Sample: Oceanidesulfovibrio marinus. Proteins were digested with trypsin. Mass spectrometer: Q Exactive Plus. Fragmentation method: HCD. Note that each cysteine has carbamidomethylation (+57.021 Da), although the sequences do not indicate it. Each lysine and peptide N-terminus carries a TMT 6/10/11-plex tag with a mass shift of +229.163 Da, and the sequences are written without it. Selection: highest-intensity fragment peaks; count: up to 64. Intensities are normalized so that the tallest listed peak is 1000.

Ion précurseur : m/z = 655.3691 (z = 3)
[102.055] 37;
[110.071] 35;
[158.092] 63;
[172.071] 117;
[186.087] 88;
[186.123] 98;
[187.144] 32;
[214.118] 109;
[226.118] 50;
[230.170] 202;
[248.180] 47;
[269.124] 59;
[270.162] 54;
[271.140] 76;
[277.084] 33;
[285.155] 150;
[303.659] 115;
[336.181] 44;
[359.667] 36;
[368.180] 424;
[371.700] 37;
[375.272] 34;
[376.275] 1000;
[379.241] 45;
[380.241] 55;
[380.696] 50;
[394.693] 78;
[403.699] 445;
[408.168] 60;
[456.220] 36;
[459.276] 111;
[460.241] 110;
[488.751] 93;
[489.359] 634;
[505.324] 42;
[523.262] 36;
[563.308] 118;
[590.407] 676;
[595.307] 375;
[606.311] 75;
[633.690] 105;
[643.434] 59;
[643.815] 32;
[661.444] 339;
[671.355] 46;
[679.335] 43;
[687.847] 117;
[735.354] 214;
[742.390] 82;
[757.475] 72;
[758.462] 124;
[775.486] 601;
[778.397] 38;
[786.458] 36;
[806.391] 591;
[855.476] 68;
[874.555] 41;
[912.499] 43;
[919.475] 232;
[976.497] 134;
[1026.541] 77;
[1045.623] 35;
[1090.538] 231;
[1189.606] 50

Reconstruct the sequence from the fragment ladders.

Neutral precursor mass: 1963.085 Da, from m/z 655.3691 at charge 3+.

Reading from the C-terminal end, the y series starts at water plus a proton (19.018):
y1 376.275: +357.257 = K(+229.16)
y2 489.359: +113.084 = L/I
y3 590.407: +101.048 = T
y4 661.444: +71.037 = A
y5 775.486: +114.042 = N
y6 874.555: +99.069 = V
y8 1045.623: +171.068 = a gap that fits G + N (order open)
Whole peptide (MH+) minus the last y ion: 918.47 = an unassigned stretch

Take a proton (1.007) as the start and read the b series from the N-terminus:
b2 459.276: +458.269 = a gap that fits Q + T, after taking off the terminal +229.16 (order open)
b3 606.311: +147.035 = M(+15.99)
b4 735.354: +129.043 = E
b5 806.391: +71.037 = A
b6 919.475: +113.084 = L/I
b7 976.497: +57.022 = G
b8 1090.538: +114.041 = N
b9 1189.606: +99.068 = V

Putting the steps together: [gap 458.269]M(+15.99)EALGNVNATLK. This is not a full sequence. Any L could be I.

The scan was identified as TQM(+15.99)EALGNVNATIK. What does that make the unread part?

(+229.16)-TQ weighs 458.269, for the gap of 458.269.
The whole peptide comes to 1963.081 Da, against 1963.085 measured.

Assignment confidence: high
Identified fragments: immonium E = 102.055 | internal-NA-28 = 158.092 | internal-GN = 172.071 | internal-NA = 186.087 | internal-NV-28 = 186.123 | internal-NV = 214.118 | intact tag = 230.170 | internal-GNV = 271.140 | internal-M(+15.99)E = 277.084 | internal-LGN = 285.155 | y1 = 376.275 | y5-18(2+) = 379.241 | b2 = 459.276 | y2 = 489.359 | y3 = 590.407 | b3 = 606.311 | y4-18 = 643.434 | y4 = 661.444 | b4-64 = 671.355 | b4 = 735.354 | b5-64 = 742.390 | y5-18 = 757.475 | y5-17 = 758.462 | y5 = 775.486 | a5 = 778.397 | b5 = 806.391 | b6-64 = 855.476 | y6 = 874.555 | b7-64 = 912.499 | b6 = 919.475 | b7 = 976.497 | b8-64 = 1026.541 | y8 = 1045.623 | b8 = 1090.538 | b9 = 1189.606